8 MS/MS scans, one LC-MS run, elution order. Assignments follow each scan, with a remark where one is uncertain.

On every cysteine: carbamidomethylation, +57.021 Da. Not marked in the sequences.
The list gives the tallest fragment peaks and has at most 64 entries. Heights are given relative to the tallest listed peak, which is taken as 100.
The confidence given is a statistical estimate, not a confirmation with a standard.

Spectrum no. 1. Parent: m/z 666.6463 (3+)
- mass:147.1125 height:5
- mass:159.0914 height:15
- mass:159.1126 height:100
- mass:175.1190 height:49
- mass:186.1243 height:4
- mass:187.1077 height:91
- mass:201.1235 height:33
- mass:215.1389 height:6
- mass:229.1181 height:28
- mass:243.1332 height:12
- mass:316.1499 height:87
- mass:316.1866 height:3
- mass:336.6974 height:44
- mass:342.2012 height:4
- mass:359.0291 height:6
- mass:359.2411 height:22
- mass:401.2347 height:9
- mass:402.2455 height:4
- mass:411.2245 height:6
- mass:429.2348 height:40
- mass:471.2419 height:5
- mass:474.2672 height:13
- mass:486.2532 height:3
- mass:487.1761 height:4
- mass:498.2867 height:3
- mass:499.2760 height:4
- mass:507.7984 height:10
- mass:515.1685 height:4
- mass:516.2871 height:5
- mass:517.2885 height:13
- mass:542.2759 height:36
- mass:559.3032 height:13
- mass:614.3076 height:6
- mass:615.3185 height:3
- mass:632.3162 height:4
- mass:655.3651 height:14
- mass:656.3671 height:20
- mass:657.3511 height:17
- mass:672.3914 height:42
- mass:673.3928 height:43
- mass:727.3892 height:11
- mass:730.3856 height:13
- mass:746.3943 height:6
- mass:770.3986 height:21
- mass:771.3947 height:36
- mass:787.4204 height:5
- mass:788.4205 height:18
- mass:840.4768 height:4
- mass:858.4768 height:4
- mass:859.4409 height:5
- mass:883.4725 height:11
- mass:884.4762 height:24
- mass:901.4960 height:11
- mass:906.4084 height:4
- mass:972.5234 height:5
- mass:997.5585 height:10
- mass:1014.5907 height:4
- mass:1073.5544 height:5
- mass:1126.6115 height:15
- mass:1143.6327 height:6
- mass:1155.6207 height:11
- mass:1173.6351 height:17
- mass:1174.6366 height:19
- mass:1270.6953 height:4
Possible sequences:
1. QCGWAANHTLEGAQDLAR (confidence 90%)
Formula: C83H128N28O28S | Calculated mass: 1996.9174 Da | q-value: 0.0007 | Measured neutral mass: 1996.917 Da
Ion assignments:
175.1190,y1
359.2411,y3
159.0914,imm W
730.3856,y7
474.2672,y4
1073.5544,y10
972.5234,y9
515.1685,b4-NH3

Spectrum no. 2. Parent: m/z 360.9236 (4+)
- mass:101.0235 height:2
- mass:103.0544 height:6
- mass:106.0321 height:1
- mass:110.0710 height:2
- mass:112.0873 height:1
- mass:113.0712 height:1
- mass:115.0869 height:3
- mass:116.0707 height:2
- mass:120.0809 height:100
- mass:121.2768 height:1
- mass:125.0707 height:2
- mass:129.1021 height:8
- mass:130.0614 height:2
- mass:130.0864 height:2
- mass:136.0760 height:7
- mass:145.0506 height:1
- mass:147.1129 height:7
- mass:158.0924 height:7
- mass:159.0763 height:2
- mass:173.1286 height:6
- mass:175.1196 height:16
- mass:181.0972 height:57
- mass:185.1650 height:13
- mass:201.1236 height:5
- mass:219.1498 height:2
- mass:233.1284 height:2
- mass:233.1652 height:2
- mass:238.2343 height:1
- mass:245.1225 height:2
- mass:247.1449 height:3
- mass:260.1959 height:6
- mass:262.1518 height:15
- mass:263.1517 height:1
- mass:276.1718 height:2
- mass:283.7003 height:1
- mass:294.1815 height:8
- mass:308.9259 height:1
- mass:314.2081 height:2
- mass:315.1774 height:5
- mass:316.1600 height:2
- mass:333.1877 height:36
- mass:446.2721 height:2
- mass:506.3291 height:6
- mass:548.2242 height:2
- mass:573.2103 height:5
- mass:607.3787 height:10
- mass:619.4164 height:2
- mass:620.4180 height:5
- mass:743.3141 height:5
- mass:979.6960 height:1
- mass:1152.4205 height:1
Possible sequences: unidentified
Measured neutral mass: 1439.665 Da

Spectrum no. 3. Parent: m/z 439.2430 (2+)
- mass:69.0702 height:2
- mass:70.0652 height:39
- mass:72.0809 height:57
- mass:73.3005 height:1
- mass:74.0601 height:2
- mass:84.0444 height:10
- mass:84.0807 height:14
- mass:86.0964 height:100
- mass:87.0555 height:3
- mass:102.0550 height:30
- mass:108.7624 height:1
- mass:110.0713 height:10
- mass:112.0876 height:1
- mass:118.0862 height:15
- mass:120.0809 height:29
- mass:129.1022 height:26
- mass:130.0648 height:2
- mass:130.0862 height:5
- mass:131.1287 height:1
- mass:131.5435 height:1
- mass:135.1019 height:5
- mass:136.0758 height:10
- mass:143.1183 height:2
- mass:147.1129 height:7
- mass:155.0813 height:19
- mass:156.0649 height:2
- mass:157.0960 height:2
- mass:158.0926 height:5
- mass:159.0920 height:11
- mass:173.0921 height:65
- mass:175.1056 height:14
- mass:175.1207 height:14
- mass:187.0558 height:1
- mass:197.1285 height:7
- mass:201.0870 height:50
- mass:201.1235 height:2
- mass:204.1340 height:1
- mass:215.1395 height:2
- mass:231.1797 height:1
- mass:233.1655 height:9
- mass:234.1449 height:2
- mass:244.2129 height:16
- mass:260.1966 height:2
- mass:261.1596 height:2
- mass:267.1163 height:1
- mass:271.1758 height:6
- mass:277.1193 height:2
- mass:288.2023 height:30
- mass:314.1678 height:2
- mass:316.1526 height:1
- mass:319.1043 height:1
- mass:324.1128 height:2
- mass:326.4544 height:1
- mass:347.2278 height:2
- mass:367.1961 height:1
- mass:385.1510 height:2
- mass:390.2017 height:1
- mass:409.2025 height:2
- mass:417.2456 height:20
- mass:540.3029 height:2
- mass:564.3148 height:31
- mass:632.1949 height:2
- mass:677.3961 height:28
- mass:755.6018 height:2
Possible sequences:
1. AELFELR (confidence 99%)
Formula: C40H64N10O12 | Calculated mass: 876.4705 Da | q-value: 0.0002 | Measured neutral mass: 876.471 Da
Ion assignments:
86.0964,imm L/I
173.0921,a2
201.0870,b2
564.3148,y4
288.2023,y2
102.0550,imm E
120.0809,imm F
677.3961,y5
417.2456,y3
175.1207,y1
84.0444,imm E-H2O
233.1655,int. LF-CO
271.1758,y2-NH3
158.0926,y1-NH3
277.1193,int. FE
261.1596,int. LF
314.1678,b3
390.2017,int. ELF
112.0876,imm R-NH3

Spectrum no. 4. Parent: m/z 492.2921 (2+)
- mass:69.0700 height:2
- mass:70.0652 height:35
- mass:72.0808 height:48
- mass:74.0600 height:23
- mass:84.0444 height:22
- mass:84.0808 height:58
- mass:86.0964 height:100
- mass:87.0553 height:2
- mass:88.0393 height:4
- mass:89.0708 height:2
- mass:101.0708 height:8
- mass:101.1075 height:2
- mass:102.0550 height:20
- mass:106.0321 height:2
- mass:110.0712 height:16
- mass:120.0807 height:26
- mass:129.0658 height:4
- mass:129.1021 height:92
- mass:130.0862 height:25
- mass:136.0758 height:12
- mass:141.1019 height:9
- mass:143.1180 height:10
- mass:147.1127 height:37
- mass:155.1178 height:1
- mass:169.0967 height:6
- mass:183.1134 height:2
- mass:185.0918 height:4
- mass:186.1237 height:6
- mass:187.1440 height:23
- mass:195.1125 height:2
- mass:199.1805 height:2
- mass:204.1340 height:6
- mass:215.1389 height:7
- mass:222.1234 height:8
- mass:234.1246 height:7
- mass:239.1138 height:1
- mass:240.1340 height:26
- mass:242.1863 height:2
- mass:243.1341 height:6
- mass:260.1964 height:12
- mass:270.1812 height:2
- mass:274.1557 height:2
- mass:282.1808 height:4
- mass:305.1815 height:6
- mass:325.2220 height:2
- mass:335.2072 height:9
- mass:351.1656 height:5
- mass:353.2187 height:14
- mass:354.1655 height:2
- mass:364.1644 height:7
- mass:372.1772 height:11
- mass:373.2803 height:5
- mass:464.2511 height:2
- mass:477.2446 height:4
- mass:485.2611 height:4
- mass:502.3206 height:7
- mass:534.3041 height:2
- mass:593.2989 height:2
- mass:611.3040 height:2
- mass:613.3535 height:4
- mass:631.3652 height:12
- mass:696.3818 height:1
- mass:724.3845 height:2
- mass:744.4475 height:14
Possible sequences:
1. [Gln->pyro-Glu]-QKLEELLK (confidence 99%)
Formula: C45H78N10O14 | Calculated mass: 982.5699 Da | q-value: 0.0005 | Measured neutral mass: 982.570 Da
Ion assignments:
86.0964,imm L/I
129.1021,y1-H2O
84.0808,imm K-NH3
147.1127,y1
240.1340,b2
130.0862,y1-NH3
84.0444,a1
102.0550,imm E
744.4475,y6
353.2187,b3
260.1964,y2
631.3652,y5
372.1772,int. LEE
335.2072,b3-H2O
101.0708,imm Q
222.1234,b2-H2O
502.3206,y4
373.2803,y3
485.2611,int. LEEL
613.3535,y5-H2O
325.2220,a3
611.3040,b5
242.1863,y2-H2O
464.2511,b4-H2O
354.1655,int. LEE-H2O
724.3845,b6
101.1075,imm K
696.3818,a6

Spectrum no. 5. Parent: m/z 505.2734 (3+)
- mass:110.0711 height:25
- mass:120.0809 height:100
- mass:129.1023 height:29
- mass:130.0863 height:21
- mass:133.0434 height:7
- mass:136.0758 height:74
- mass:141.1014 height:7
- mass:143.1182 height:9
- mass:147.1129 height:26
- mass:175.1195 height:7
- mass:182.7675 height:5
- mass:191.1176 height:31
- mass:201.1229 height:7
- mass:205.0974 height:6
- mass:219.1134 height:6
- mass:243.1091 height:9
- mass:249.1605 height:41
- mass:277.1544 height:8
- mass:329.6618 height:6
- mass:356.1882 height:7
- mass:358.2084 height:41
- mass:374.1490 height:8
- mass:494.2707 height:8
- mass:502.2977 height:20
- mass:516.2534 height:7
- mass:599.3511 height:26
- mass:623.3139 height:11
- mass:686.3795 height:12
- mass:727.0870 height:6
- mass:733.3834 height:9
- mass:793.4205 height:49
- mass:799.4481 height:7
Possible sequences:
1. MNQVELLSPAGNLK (confidence 90%)
Formula: C65H112N18O21S | Calculated mass: 1512.7970 Da | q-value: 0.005 | Measured neutral mass: 1512.798 Da
Ion assignments:
129.1023,y1-H2O
599.3511,y6
147.1129,y1
130.0863,y1-NH3
502.2977,y5
686.3795,y7
374.1490,b3

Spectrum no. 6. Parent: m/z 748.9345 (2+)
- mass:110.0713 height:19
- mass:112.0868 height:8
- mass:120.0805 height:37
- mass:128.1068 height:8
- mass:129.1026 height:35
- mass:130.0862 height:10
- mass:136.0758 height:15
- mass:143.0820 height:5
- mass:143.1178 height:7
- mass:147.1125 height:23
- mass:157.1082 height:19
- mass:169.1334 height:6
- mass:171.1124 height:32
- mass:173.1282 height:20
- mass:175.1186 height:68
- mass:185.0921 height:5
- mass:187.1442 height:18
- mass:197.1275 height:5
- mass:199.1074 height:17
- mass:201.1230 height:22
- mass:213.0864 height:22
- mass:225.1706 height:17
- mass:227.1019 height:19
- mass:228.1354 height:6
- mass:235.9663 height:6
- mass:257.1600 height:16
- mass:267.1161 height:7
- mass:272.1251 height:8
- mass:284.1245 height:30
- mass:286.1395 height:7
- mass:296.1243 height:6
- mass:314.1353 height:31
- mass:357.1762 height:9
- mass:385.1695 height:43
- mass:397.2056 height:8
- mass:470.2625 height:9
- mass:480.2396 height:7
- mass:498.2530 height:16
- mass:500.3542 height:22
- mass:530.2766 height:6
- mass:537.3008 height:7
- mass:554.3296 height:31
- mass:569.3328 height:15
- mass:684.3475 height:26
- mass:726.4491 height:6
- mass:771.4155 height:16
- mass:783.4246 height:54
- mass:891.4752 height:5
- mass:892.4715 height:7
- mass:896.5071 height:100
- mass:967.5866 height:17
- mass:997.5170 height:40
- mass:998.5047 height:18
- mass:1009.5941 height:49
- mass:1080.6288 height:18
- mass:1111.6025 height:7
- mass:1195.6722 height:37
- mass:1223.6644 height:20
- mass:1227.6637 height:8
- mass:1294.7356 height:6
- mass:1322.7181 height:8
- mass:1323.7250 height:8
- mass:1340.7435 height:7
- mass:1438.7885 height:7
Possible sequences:
1. RLMELGAPEIIVR (confidence 99%)
Formula: C66H117N19O18S | Calculated mass: 1495.8545 Da | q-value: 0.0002 | Measured neutral mass: 1495.854 Da
Ion assignments:
175.1186,y1
997.5170,b9
1195.6722,a11
500.3542,y4
1223.6644,b11
157.1082,y1-H2O
998.5047,b9 13C
967.5866,y9
771.4155,b7
257.1600,y2-NH3
112.0868,imm R-NH3
1227.6637,y11
1323.7250,y12-NH3
1322.7181,b12
1340.7435,y12
1294.7356,a12
530.2766,b4
726.4491,y6

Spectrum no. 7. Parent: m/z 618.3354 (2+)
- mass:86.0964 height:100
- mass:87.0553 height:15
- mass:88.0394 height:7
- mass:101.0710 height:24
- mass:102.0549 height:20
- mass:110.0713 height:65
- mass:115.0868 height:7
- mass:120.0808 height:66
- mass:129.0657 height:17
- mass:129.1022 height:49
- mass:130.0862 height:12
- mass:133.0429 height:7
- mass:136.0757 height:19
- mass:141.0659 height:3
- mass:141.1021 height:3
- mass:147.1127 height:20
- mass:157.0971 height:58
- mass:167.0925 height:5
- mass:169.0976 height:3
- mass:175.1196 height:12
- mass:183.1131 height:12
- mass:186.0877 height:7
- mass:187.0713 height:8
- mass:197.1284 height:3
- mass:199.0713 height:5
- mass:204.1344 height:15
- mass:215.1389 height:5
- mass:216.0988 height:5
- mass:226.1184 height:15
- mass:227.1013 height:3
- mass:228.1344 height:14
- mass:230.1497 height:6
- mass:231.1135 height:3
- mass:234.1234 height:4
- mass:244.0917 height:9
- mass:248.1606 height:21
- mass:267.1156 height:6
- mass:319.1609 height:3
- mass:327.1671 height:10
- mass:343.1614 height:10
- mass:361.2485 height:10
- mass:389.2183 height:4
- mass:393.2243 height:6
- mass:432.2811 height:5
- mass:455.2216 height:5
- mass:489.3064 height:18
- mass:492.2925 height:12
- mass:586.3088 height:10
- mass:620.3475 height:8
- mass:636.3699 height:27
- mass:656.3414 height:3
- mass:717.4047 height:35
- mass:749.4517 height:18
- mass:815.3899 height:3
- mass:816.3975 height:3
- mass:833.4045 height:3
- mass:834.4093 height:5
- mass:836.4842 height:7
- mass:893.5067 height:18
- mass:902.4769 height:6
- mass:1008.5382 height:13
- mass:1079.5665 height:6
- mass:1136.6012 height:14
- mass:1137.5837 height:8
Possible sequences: none found
Measured neutral mass: 1234.656 Da

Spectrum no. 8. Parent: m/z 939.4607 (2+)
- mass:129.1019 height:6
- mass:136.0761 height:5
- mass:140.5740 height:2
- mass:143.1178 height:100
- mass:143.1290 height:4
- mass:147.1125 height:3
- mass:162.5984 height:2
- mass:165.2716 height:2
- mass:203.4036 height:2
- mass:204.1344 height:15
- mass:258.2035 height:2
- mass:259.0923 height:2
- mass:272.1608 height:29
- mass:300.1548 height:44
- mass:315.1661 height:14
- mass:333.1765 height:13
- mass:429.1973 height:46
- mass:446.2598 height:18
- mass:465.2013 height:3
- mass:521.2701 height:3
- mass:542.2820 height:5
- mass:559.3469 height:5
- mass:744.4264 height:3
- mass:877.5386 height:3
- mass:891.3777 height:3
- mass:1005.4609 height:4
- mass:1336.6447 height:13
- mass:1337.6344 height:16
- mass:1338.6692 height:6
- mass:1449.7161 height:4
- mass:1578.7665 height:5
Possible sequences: not identified
Measured neutral mass: 1876.907 Da

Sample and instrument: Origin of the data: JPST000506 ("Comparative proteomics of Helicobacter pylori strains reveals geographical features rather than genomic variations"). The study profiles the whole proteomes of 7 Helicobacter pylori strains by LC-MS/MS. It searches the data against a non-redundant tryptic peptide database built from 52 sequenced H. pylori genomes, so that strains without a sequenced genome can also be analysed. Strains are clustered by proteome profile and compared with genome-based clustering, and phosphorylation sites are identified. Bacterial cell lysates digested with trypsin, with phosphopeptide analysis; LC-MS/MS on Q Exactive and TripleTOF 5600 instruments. Sample details: organism: Helicobacter pylori. Cleaved with trypsin.